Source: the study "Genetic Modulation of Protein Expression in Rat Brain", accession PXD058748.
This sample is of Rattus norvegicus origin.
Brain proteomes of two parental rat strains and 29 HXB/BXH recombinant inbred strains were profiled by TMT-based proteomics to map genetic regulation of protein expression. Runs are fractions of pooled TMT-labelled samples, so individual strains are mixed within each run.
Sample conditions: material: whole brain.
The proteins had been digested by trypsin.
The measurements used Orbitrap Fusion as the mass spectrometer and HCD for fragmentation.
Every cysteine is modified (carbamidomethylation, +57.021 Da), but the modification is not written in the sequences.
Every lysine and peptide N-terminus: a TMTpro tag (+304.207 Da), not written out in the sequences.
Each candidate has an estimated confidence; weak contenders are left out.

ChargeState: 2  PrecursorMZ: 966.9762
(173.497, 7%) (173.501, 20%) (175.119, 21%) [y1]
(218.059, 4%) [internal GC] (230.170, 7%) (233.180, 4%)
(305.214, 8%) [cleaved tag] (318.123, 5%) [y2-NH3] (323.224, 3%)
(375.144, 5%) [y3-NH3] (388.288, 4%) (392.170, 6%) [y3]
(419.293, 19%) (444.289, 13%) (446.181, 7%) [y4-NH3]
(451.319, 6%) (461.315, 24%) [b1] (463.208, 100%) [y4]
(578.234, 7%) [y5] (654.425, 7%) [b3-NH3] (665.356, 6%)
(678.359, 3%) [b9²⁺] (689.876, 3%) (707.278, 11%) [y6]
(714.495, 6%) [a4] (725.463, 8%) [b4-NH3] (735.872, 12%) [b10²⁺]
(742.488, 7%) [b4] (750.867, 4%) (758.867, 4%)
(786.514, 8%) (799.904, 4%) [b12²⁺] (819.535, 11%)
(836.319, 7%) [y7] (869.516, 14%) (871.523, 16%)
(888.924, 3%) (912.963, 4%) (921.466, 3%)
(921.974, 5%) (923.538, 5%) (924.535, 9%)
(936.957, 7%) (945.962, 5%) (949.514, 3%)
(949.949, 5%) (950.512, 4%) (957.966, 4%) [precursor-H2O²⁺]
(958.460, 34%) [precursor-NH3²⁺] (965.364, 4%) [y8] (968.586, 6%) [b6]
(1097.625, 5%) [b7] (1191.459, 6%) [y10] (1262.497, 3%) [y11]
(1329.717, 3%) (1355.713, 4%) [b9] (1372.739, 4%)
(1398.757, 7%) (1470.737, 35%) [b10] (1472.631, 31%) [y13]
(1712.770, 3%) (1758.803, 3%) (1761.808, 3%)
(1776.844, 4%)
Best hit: RPLAPEEEEDAGCR [secure, 99%]
Intensity explained: 62%
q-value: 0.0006
Observed mass: 1931.938 Da